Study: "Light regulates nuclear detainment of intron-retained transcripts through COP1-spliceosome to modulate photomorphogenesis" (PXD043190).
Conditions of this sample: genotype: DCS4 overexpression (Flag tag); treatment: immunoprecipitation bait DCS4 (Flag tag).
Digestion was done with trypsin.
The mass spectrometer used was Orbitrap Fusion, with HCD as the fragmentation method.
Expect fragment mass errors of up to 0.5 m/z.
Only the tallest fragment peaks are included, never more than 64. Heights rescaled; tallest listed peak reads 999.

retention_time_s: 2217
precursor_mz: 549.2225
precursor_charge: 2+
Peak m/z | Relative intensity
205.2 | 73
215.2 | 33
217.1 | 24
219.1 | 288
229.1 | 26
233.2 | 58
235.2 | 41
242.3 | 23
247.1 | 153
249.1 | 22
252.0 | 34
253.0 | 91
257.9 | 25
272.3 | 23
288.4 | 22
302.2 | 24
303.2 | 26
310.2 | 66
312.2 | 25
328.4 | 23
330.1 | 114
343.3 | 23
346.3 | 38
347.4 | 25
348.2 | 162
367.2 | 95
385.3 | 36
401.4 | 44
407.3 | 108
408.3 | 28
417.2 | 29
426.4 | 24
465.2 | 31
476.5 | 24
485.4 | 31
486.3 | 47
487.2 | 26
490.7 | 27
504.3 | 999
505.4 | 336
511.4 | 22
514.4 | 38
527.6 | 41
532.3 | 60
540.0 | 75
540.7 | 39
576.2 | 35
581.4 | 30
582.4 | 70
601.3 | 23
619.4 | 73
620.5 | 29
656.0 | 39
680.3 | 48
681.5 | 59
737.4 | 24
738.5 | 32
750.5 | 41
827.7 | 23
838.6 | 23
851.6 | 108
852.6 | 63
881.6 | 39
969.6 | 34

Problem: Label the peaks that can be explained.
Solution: y4 407.3, y5 +P 504.3, y6 +D 619.4, y7 +M 750.5, y8 +T 851.6, b2 +DM 247.1, b3 +T 348.2, y2-H2O 235.2, y6-H2O 601.3, b2-H2O 229.1, b3-H2O 330.1, b5-H2O 576.2, a2 219.1, y5++ or y2 253.0, y4 isotope 408.3, y5 isotope 505.4, y6 isotope 620.5, y8 isotope 852.6

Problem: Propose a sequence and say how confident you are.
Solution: {"DMTMDPPGPH": 0.99}

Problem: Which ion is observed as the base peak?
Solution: m/z 504.3, ion y5, the last 5 residues (PPGPH), charge 1+.